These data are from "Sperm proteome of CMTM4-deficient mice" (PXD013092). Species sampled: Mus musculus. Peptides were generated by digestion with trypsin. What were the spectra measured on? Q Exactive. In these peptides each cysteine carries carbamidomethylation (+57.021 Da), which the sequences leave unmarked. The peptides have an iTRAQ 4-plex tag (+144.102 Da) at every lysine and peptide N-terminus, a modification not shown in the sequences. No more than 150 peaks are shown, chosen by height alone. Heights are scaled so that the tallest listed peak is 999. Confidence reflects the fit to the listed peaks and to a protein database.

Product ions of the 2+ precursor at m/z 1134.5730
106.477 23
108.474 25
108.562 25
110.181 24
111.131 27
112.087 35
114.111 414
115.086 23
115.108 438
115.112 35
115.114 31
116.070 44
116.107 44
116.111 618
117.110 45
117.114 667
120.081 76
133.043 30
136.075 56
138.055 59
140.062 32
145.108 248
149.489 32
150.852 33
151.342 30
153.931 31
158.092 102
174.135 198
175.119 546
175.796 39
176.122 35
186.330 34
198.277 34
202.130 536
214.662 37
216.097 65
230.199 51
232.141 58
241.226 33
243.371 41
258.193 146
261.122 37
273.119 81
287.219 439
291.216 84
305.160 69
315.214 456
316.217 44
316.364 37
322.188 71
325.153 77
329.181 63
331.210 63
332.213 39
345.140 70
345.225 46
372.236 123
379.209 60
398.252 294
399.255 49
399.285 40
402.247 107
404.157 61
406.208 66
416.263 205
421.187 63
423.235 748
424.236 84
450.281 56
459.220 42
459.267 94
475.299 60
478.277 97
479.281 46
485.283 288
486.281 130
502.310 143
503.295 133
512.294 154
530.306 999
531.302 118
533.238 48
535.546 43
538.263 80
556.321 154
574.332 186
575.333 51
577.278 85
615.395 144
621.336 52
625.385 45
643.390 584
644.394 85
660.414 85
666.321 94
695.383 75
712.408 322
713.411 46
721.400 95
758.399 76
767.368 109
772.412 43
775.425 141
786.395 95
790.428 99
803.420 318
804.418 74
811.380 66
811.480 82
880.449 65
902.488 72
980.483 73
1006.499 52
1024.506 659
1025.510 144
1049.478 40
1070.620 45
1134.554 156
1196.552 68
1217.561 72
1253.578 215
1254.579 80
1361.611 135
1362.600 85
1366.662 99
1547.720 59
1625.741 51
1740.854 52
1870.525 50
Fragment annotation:
y1: 175.12
y2: 322.19
y3: 423.24
y4: 538.26
y6: 666.32
y7: 767.37
y8: 880.45
y10: 1024.51
y12: 1196.55
y13: 1253.58
y14: 1366.66
b1: 202.13
b2: 315.21
b3: 416.26
b4: 530.31
b5: 643.39
b6: 803.42
b7: 902.49
y1-NH3: 158.09
y2-NH3: 305.16
y3-NH3: 406.21
y10-H2O: 1006.50
b3-H2O: 398.25
b4-H2O: 512.29
b5-H2O: 625.39
b6-NH3: 786.40
a1: 174.14
a2: 287.22
a4: 502.31
a5: 615.40
a6: 775.43
internal TN: 216.10
internal ITN: 329.18
internal TGAD: 345.14
imm. R-NH3: 112.09
imm. F: 120.08
imm. C(cam): 133.04
intact tag: 145.11
reporter: 114.11
reporter: 115.11
reporter: 115.11
reporter: 115.11
reporter: 116.11
reporter: 116.11
reporter: 117.11
reporter: 117.11
y1 iso1: 176.12
b2 iso1: 316.22
b3-H2O iso1: 399.26
y3 iso1: 424.24
b5 iso1: 644.39
b6 iso1: 804.42
y10 iso1: 1025.51
y13 iso1: 1254.58
Interpretation: GITNLCVIGGDGSLTGADTFR [0.99]
Formula: C93[13C]3H158N27[15N]O33S
Error: -1.0 ppm
Share of listed intensity explained: 68%
Backbone bonds with an ion: 17 of 20
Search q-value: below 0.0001
Protein: ATP-dependent 6-phosphofructokinase, muscle type (Pfkm, P47857)
Measured neutral mass: 2267.131 Da